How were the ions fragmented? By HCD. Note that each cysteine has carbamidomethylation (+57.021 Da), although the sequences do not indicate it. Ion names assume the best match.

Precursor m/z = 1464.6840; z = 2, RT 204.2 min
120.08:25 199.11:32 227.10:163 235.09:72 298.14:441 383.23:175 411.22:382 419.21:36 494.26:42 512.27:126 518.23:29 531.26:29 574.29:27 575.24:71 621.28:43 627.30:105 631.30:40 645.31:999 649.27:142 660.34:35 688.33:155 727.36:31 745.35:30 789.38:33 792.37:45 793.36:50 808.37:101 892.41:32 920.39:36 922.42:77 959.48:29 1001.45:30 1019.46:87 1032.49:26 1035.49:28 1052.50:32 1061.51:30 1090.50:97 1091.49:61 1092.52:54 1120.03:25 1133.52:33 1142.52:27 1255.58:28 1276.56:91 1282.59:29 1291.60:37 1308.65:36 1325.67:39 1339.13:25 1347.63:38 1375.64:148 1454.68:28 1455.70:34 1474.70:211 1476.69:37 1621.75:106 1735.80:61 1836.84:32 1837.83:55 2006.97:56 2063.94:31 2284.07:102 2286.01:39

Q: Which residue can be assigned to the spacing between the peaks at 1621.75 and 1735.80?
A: Measured gap 114.05 versus residue mass 114.04: a match to asparagine (N).

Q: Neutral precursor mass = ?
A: In daltons, 2927.353, from (m/z − 1.00728) × 2.

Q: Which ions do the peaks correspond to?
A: 235.09 (y2 +TD), 419.21 (y4 +AI), 645.31 (y6 +PE), 808.37 (y7 +Y), 922.42 (y9 +GG), 1035.49 (y10 +L), 1092.52 (y11 +G), 1454.68 (y14 +FNT), 649.27 (b6), 920.39 (b9 +PSS), 1019.46 (b10 +V), 1090.50 (b11 +A), 1276.56 (b13 +GE), 1375.64 (b14 +V), 688.33 (b14²⁺), 1474.70 (b15 +V), 1621.75 (b16 +F), 1735.80 (b17 +N), 1836.84 (b18 +T), 2006.97 (b20 +GL), 2063.94 (b21 +G), 1032.49 (b21²⁺), 2284.07 (b23 +GY), 1142.52 (b23²⁺), 1255.58 (b25²⁺ +PE), 1347.63 (b27²⁺ +AI), 627.30 (y6-H2O), 1001.45 (b10-H2O), 1052.50 (b22-NH3²⁺), 1133.52 (b23-H2O²⁺), 1282.59 (b26-NH3²⁺), 1339.13 (b27-NH3²⁺), 621.28 (a6), 1455.70 (precursor-H2O²⁺), 199.11 (internal PE-CO), 227.10 (internal PE), 298.14 (internal PEA), 411.22 (internal PEAI), 512.27 (internal PEAIT), 120.08 (immonium F), 1837.83 (b18 isotope)

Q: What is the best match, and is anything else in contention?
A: GYSFGHPSSVAGEVVFNTGLGGYPEAITD - 0.99

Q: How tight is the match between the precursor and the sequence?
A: The calculated m/z equals 1464.6880; accordingly, the error equals -2.7 ppm.

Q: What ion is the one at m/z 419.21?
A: The ion at m/z 419.21 is y4, corresponding to the last 4 residues (AITD), charge 1+.